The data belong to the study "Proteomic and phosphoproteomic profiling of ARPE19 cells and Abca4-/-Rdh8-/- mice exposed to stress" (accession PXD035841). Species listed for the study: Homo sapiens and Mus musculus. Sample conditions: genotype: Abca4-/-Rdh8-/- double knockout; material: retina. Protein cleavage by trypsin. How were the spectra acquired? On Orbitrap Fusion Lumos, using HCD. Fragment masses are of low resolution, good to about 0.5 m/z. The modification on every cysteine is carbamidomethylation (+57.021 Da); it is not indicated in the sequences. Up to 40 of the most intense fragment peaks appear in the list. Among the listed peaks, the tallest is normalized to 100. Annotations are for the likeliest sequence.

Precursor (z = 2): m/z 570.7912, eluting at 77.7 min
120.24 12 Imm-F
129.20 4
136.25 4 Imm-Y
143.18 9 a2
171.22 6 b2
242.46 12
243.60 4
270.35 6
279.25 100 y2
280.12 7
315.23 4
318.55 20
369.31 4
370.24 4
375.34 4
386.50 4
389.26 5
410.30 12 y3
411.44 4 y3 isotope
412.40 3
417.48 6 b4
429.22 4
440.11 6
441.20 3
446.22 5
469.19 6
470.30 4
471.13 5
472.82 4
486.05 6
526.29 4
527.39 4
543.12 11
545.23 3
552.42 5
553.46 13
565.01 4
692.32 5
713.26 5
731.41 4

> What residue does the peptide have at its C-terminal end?
Residue: tyrosine (Y).

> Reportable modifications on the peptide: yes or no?
The answer is no.

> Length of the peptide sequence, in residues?
10 residues long.

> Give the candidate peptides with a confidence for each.
GIFVQSVMPY
Chance of being right: 99%
Could also be: none in contention